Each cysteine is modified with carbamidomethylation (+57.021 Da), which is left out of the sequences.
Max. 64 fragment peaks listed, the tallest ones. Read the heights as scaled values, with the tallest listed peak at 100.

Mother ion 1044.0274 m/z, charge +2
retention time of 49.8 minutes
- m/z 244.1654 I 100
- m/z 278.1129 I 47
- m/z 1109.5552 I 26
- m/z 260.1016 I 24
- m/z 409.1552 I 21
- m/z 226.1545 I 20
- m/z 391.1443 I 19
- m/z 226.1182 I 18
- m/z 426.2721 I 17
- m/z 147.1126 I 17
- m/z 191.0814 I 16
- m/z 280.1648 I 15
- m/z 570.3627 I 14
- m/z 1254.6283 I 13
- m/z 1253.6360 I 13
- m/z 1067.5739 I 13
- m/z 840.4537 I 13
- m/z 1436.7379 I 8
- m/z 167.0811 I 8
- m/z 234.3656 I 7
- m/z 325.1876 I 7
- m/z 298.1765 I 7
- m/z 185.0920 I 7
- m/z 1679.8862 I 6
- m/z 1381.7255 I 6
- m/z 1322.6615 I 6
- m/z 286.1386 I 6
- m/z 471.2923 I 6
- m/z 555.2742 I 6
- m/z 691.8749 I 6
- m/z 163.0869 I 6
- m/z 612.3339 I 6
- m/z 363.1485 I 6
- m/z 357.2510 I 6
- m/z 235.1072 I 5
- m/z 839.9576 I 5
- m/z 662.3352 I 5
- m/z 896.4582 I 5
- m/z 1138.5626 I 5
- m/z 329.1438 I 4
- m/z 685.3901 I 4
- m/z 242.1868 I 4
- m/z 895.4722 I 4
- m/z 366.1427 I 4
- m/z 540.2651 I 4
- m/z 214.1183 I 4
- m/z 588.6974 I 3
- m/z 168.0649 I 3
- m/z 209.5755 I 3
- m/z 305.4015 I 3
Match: [Carbamyl]-FSMPSLKGEGPEVDVNLPK [secure]
Mods: carbamylation on the N-terminus; Formula: C92H147N23O30S; Theoretical neutral mass: 2086.0405 Da; Mass error: -0.1 ppm; Intensity explained: 72%; Backbone bonds with an ion: 12 of 18; Observed mass: 2086.040 Da
Fragment matches:
y1	147.1126
a1	163.0869
internal PS-H2O	167.0811
internal PS	185.0920
b1	191.0814
internal VN	214.1183
y2-H2O	226.1545
internal LK	242.1868
y2	244.1654
b2-H2O	260.1016
b2	278.1129
internal PSL-H2O	280.1648
internal PSL	298.1765
internal NLP	325.1876
internal DVN	329.1438
y3	357.2510
b3-H2O	391.1443
b3	409.1552
internal PSLK	426.2721
y4	471.2923
internal PEVDV	540.2651
y5	570.3627
internal PSLKGE	612.3339
y6	685.3901
y16 2+	839.9576
y10	1067.5739
y12	1253.6360
y13	1381.7255

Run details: The biological material was derived from Homo sapiens. Sample conditions: material: lung tissue; clinical group: lung squamous cell carcinoma tumor; method: label-free LC-MS/MS, Q Exactive, basic reversed-phase fractionation; fraction: bRPLC fraction 12. Cleavage enzyme: trypsin. Frag. method: HCD.